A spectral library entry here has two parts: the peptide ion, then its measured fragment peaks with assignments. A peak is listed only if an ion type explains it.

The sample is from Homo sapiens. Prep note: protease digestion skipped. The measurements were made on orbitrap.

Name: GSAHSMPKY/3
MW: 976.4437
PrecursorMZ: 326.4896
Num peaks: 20
70.07 76 imm P
84.08 100 imm K-NH3
104.05 12 imm M
110.07 79 imm H
117.07 44 a2
136.08 89 imm Y
145.06 22 b2
182.08 48 y1
278.13 19 internal SAH-H2O
296.14 28 internal SAH
310.18 29 y2
356.14 9 internal HSM
372.68 3 y6-H2O++
381.69 7 y6++
383.17 18 internal SAHS
407.23 86 y3
417.20 5 y7++
427.18 9 internal AHSM
538.27 3 y4
625.30 17 y5
Confidence in the match: confident, 99%

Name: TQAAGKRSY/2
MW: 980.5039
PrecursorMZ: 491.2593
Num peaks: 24
74.06 17 a1
84.04 4 imm Q-NH3
84.08 4 imm K-NH3
101.07 2 imm Q
136.08 1 imm Y
202.12 3 a2
212.10 4 b2-H2O
213.09 1 b2-NH3
230.11 34 b2
283.14 1 b3-H2O
301.15 9 b3
341.19 2 y6++
425.21 4 y3
431.73 7 y8-H2O++
432.22 10 y8-NH3++
553.31 1 y4
593.30 1 y5-NH3
610.33 24 y5
681.37 32 y6
735.38 2 y7-NH3
752.40 100 y7
863.43 3 y8-NH3
880.47 4 y8
981.51 45 parent
Confidence in the match: confident, 99%

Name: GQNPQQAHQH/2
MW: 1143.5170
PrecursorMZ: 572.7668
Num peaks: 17
110.07 13 imm H
156.08 24 y1
169.06 39 b2-NH3
186.09 75 b2
266.12 21 y2-H2O
267.11 12 y2-NH3
283.10 9 b3-NH3
300.13 7 b3
337.16 7 internal QAH
354.18 9 internal PQQ
421.19 15 y3
492.24 11 y4
562.28 9 internal PQQAH
603.26 16 y5-NH3
620.29 8 y5
845.40 100 y7
942.43 7 y8-NH3
Confidence in the match: confident, 99%